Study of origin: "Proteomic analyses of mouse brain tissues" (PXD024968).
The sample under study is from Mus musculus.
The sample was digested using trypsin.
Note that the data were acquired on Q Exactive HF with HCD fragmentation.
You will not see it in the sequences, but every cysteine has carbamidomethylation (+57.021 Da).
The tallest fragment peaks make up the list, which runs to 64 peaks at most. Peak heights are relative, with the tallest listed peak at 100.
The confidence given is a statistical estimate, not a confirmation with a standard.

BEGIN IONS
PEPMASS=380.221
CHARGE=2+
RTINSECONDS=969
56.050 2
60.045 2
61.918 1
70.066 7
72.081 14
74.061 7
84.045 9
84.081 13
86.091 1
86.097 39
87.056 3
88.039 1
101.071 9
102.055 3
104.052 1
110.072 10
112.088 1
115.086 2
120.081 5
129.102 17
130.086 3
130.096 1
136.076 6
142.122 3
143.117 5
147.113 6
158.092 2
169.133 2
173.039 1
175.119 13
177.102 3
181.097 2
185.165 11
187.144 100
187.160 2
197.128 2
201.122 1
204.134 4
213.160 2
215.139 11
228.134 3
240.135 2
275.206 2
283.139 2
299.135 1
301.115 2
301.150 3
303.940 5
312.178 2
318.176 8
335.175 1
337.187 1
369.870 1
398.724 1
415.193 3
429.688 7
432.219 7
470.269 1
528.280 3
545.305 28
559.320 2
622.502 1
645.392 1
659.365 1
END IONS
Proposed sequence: TILNNGK (99%)
Modified residues: none; Share of listed intensity explained: 62%; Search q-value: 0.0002; Species: Mus musculus; Neutral mass: 758.427 Da
Peak identities:
* 187.144 = a2
* 86.097 = L/I immonium
* 545.305 = y5
* 129.102 = y1-H2O
* 84.081 = K-NH3 immonium
* 215.139 = b2
* 318.176 = y3
* 74.061 = a1
* 432.219 = y4
* 147.113 = y1
* 204.134 = y2
* 228.134 = internal LN
* 528.280 = y5-NH3
* 301.150 = y3-NH3
* 87.056 = N immonium
* 415.193 = y4-NH3
* 130.086 = y1-NH3
* 197.128 = b2-H2O